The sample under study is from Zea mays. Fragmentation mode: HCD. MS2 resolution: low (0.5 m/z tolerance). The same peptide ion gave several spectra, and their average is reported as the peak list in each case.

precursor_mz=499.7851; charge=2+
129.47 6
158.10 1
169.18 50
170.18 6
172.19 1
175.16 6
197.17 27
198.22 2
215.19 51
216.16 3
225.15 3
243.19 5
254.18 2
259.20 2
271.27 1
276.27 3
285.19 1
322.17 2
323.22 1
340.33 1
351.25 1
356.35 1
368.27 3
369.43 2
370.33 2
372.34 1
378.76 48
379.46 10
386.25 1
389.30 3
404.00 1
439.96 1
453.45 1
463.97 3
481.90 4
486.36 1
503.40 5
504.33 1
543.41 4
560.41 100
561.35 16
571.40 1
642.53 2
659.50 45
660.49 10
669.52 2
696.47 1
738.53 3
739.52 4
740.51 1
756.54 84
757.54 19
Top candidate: EIPVGNLTR
How sure: 0.99
PTMs: none; Chemical formula: C43H75N13O14; Bonds covered: 7 of 8
Fragment matches: y1 at 175.16, a2 at 215.19, b2-H2O at 225.15, b2 at 243.19, y2-NH3 at 259.20, y2 at 276.27, y7 2+ at 378.76, y3 at 389.30, y4 at 503.40, y4 isotope at 504.33, y5-NH3 at 543.41, y5 at 560.41, y5 isotope at 561.35, y6 at 659.50, y6 isotope at 660.49, y7-H2O at 738.53, y7-NH3 at 739.52, y7-NH3 isotope at 740.51, y7 at 756.54, y7 isotope at 757.54